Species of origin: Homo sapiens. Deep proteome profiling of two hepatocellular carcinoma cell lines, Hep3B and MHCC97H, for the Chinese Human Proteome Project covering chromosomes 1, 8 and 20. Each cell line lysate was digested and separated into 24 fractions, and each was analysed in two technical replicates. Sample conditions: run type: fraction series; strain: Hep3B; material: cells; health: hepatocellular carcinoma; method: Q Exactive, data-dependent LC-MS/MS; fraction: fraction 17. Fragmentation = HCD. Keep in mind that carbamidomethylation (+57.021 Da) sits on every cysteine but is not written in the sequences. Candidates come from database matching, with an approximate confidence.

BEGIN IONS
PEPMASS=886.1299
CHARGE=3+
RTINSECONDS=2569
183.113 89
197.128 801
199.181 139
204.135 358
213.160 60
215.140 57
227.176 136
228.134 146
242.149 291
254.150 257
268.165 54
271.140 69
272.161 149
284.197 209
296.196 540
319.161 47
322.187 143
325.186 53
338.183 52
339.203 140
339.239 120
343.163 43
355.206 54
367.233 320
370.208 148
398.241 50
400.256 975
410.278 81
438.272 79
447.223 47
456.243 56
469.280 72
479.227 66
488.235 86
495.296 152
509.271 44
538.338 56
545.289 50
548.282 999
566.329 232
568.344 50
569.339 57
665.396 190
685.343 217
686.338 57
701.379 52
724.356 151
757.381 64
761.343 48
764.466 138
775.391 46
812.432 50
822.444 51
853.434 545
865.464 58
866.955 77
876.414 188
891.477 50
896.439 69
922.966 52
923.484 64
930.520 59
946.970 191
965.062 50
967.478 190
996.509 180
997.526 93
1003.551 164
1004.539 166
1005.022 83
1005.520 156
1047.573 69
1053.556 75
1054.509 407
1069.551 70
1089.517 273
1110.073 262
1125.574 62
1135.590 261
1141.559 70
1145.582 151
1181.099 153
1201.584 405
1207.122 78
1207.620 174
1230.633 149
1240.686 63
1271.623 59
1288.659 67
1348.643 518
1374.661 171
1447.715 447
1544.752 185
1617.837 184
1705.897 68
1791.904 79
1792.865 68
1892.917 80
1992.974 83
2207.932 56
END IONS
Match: PVVAAGAVVTSSGIVFFSNPAHPEFR
Posterior probability: 0.99
Elemental formula: C123H186N32O34 | Error: -4.9 ppm | Explained intensity: 55% | Bonds covered: 19 of 25 | Protein's organism: Homo sapiens | Neutral mass: 2655.368 Da | Residues whose order the peaks leave open: P1-V2, G13-I14, P20-A21, P23-E24, F25-R26
What each peak is: 322.19 is y2, 548.28 is y4, 685.34 is y5, 853.43 is y7, 967.48 is y8, 1054.51 is y9, 1201.58 is y10, 1348.64 is y11, 1447.72 is y12, 724.36 is y12^2, 1617.84 is y14, 1791.90 is y16, 896.44 is y16^2, 1892.92 is y17, 946.97 is y17^2, 996.51 is y18^2, 1110.07 is y21^2, 1145.58 is y22^2, 1181.10 is y23^2, 1230.63 is y24^2, 197.13 is b2, 296.20 is b3, 367.23 is b4, 438.27 is b5, 495.30 is b6, 566.33 is b7, 665.40 is b8, 764.47 is b9, 339.24 is a4, 410.28 is a5, 538.34 is a7, 213.16 is int(IV), 228.13 is int(GAV), 242.15 is int(VAA), 271.14 is int(AAGA)